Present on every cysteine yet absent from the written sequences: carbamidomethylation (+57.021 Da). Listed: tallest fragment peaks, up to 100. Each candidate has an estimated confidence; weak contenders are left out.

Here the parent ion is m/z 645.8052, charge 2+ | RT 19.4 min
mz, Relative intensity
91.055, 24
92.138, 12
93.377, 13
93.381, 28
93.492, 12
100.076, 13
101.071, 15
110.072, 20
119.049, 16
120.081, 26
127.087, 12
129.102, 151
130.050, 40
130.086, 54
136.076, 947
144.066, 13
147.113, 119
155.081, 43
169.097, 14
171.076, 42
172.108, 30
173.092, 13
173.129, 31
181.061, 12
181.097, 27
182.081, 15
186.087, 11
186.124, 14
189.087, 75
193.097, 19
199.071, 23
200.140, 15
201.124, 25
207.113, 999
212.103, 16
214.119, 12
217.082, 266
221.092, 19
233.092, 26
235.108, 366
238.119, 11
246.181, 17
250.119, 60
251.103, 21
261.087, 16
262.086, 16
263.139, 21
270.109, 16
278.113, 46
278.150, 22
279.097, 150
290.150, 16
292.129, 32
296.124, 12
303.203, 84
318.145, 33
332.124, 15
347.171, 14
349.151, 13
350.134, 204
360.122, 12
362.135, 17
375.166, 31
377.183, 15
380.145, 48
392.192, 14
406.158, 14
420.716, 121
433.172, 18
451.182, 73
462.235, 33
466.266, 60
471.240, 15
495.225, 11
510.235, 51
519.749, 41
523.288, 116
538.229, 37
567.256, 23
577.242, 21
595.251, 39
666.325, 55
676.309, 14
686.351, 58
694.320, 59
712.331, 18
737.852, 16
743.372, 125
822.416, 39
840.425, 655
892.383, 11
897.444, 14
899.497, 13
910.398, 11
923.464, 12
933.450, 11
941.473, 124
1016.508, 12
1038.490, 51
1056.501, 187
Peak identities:
ion	m/z
internal-PG-CO	127.087
y1-H2O	129.102
y1-NH3	130.086
imm Y	136.076
y1	147.113
internal-PG	155.081
internal-DT-CO	189.087
internal-GY-CO	193.097
internal-DT-H2O	199.071
a2	207.113
internal-DT	217.082
internal-GY	221.092
b2	235.108
y2	246.181
internal-YD-CO	251.103
internal-GYG	278.113
internal-YD	279.097
y3	303.203
internal-PGY	318.145
b3-H2O	332.124
b3	350.134
internal-YDT-H2O	362.135
internal-PGYG	375.166
internal-GYGV	377.183
internal-YDT	380.145
y8^2+	420.716
b4-H2O	433.172
b4	451.182
y9-H2O^2+	462.235
y4	466.266
y9^2+	471.240
y10-H2O^2+	519.749
y5	523.288
internal-PGYGY	538.229
internal-PGYGYG	595.251
y6	686.351
y7	743.372
y8	840.425
y9-H2O	923.464
y9	941.473
y10-H2O	1038.490
y10	1056.501
What it could be: {"AYDTPGYGYGVK": "99%"}
PTMs: none | Formula: C60H83N13O19 | Calculated mass: 1289.5928 Da | Protein: Aminotransferase class V (TEPIRE1_1470, F4LUX8) | Position in protein: 228-239 | Neutral mass: 1289.596 Da | Residues the ladder does not order: A1-Y2

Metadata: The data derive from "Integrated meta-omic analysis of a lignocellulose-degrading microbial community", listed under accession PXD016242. Sample details: organism: SEM1b microbial consortium (Ruminiclostridium thermocellum, Coprothermobacter proteolyticus, Methanothermobacter thermautotrophicus and others); material: cells from culture; medium: spruce cellulose medium; time: 38 h. Proteolysis: trypsin. Acquired on Q Exactive with HCD.